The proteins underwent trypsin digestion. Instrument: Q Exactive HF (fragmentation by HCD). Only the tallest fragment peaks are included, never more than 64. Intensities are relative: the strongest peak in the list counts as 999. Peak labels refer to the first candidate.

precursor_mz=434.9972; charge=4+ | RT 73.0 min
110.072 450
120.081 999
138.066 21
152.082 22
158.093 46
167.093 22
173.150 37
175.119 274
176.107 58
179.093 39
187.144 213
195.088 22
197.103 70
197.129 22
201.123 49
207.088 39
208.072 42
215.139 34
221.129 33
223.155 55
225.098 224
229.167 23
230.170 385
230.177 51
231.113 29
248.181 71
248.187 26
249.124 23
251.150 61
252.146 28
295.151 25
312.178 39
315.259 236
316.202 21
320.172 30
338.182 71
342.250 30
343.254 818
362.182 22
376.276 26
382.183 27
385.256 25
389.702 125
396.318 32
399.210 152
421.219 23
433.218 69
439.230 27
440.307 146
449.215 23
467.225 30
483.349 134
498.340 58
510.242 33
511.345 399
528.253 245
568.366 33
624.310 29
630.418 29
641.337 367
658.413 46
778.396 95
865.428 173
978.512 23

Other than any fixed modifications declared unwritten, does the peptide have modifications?
Yes, it carries a TMT 6/10/11-plex tag on the N-terminus.

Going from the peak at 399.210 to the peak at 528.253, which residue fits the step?
Observed 129.043, residue mass 129.043, matched to glutamate (E).

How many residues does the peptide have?
Number of residues: 13.

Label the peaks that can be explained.
175.119 [y1+ +R]; 312.178 [y2+ +H]; 399.210 [y3+ +S]; 528.253 [y4+ +E]; 641.337 [y5+ +L]; 778.396 [y6+ +H]; 389.702 [y6++]; 865.428 [y7+ +S]; 433.218 [y7++]; 978.512 [y8+ +L]; 343.254 [b1+ +[+229.1629]-L]; 440.307 [b2+ +P]; 511.345 [b3+ +A]; 658.413 [b4+ +F]; 158.093 [y1-NH3+]; 295.151 [y2-NH3+]; 382.183 [y3-NH3+]; 510.242 [y4-H2O+]; 624.310 [y5-NH3+]; 315.259 [a1+]; 483.349 [a3+]; 630.418 [a4+]; 187.144 [internal TL-CO]; 197.103 [internal SH-CO]; 197.129 [internal TL-H2O]; 201.123 [internal LS]; 207.088 [internal SH-H2O]; 215.139 [internal TL]; 221.129 [internal FT-CO]; 223.155 [internal HL-CO]; 225.098 [internal SH]; 231.113 [internal FT-H2O]; 249.124 [internal FT]; 251.150 [internal HL]; 320.172 [internal LSH-H2O]; 338.182 [internal LSH]; 439.230 [internal TLSH]; 467.225 [internal SHLE]; 110.072 [immonium H]; 120.081 [immonium F]; 230.170 [whole tag]

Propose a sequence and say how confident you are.
[+229.1629]-LPAFTLSHLESHR - 0.99

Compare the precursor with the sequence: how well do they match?
The mass error is +1.4 ppm, as the calculated m/z is 434.9966.

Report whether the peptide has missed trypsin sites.
There are none.